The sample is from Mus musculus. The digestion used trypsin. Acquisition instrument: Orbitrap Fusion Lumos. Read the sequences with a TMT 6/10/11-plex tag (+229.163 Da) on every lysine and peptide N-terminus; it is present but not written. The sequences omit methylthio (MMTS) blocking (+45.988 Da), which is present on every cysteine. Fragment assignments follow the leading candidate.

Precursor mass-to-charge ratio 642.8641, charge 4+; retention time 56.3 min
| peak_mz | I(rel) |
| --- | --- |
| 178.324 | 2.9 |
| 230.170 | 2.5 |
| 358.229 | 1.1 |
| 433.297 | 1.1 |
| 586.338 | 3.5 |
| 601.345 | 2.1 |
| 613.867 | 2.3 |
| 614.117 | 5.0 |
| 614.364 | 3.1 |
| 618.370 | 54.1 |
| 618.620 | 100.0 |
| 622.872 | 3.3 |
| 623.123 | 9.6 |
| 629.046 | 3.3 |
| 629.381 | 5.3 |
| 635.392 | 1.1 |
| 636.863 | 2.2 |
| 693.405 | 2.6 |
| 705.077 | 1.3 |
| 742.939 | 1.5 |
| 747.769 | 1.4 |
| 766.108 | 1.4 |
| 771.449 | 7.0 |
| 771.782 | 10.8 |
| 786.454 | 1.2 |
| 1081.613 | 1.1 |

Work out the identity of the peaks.
230.170 = cleaved tag, 358.229 = b1, 433.297 = y2, 586.338 = b3, 601.345 = b6++, 618.370 = precursor-H3PO4++++, 618.620 = precursor-H3PO4++++ iso1, 635.392 = y10-H3PO4++, 636.863 = b7++, 693.405 = b8++, 742.939 = b9++, 786.454 = b10++

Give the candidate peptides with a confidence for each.
QLDEKEALVSQLS(+79.97)RGK
Assignment confidence: 0.90
Not ruled out: QLDEKEALVS(+79.97)QLSRGK [0.10]